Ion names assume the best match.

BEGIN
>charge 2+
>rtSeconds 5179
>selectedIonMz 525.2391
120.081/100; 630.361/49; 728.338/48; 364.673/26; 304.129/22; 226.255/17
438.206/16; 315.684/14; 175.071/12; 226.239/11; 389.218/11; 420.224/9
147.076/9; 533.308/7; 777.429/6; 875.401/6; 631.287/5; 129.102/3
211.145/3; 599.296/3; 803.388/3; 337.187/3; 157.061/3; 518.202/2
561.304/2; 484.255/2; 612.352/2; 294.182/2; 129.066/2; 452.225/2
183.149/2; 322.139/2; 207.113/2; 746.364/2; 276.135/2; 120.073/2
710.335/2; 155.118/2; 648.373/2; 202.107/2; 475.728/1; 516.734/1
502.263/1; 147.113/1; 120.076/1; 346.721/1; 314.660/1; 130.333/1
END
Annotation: 120.081 imm(F); 129.102 y1-H2O+; 147.076 a2+; 147.113 y1+; 157.061 b2-H2O+; 175.071 b2+; 183.149 int. PL-CO; 211.145 int. PL; 294.182 y2+; 304.129 b3-H2O+; 315.684 y6-H3PO4++; 322.139 b3+; 364.673 y6++; 389.218 y7-H3PO4++; 420.224 y4-H3PO4+; 438.206 y7++; 518.202 y4+; 533.308 y5-H3PO4+; 630.361 y6-H3PO4+; 631.287 y5+; 728.338 y6+; 777.429 y7-H3PO4+; 875.401 y7+
Assignment: SSFPLGS[+79.9663]FK (prob. 99%)
Mods: phosphorylation on S7
Calculated monoisotopic mass: 1048.4631 Da
Mass error: +0.6 ppm
Matched intensity: 84%
Bond coverage: 6 of 8
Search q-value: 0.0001
Stretches of unproven order: G6-S7

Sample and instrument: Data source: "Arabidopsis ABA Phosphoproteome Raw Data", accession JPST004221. Organism of origin: Arabidopsis thaliana. Recorded for this sample: strain: Col-0; genotype: wild type; material: root; treatment: abscisic acid (ABA); dose: 50 µM; time: 0 min; extract: phosphopeptide enrichment (HAMMOC). Cleavage enzyme: trypsin. Instrument and fragmentation method: Q Exactive, HCD.